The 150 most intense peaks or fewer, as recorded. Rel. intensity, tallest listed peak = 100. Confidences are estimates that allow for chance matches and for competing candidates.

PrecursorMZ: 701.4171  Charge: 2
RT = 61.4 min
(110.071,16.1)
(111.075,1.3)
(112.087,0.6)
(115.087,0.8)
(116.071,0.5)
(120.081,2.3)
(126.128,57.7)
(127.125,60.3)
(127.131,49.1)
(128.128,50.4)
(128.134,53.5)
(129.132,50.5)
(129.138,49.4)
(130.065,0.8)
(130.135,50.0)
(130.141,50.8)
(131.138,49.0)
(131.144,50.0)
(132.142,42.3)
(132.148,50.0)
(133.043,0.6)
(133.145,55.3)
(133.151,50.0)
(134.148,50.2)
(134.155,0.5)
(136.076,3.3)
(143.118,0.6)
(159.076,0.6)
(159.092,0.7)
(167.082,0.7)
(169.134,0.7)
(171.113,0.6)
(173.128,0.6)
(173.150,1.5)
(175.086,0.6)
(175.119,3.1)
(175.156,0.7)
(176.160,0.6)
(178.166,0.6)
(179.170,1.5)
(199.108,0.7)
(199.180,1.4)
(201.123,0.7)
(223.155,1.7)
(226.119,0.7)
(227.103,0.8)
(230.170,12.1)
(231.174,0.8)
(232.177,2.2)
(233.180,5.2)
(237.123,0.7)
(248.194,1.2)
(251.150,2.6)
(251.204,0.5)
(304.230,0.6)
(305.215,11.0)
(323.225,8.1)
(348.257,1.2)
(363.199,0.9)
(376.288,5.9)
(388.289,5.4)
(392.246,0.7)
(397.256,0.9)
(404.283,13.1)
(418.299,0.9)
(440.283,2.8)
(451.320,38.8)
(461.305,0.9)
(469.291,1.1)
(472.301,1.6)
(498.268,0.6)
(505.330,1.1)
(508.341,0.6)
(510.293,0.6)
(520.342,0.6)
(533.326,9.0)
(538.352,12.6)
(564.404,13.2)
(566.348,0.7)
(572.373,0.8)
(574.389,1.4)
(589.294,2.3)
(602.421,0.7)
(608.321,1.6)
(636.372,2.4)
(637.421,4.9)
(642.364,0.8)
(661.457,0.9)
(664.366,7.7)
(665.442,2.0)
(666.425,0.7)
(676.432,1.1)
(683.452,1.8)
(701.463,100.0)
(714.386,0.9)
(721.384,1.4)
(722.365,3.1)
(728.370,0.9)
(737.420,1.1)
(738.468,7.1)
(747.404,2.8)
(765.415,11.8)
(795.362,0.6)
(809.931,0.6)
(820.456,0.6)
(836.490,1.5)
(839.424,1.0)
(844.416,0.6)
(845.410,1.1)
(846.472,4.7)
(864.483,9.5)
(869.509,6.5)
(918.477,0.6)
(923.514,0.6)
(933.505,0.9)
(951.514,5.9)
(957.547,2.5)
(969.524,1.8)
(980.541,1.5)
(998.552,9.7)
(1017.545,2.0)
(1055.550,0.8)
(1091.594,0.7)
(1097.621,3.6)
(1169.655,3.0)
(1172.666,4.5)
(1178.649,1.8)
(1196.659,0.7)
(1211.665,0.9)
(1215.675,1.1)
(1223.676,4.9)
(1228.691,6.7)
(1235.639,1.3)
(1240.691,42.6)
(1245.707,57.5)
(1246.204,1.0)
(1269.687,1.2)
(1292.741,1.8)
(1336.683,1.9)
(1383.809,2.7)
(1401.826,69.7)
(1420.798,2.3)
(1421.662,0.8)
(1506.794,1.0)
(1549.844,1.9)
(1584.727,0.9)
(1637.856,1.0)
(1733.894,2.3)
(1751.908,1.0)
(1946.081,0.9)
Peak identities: {"1401.83": "prec", "127.13": "reporter", "126.13": "reporter", "133.15": "reporter", "128.13": "reporter", "130.14": "reporter", "129.13": "reporter", "128.13": "reporter", "134.15": "reporter", "130.14": "reporter", "131.14": "reporter", "132.15": "reporter", "133.15": "reporter", "129.14": "reporter", "127.13": "reporter", "131.14": "reporter", "132.14": "reporter", "451.32": "y1", "404.28": "b1", "538.35": "y2", "765.42": "b4", "305.22": "tag ion", "998.55": "y6", "864.48": "b5", "533.33": "b2", "664.37": "b3", "738.47": "y4", "869.51": "y5", "951.51": "b6", "376.29": "a1", "637.42": "y3", "846.47": "b5-H2O", "747.40": "b4-H2O", "636.37": "a3", "980.54": "y6-H2O", "836.49": "a5", "737.42": "a4", "505.33": "a2", "933.51": "b6-H2O", "520.34": "y2-H2O", "923.51": "a6", "134.16": "reporter"}
Suggested sequence: (+304.21)-VEMTVSK(+304.21) (secure, 99%)
Mods: a TMTpro tag on the N-terminus and a TMTpro tag on K7; Precursor mass error: +0.2 ppm; Intensity explained: 73%; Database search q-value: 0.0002; Measured neutral mass: 1400.820 Da; Stretches of unproven order: none

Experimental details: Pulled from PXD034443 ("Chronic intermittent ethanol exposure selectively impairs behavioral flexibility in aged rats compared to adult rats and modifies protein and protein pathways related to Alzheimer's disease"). The sample under study is from Rattus norvegicus. Proteins were subjected to digestion with trypsin. Mass spectrometer: Q Exactive HF.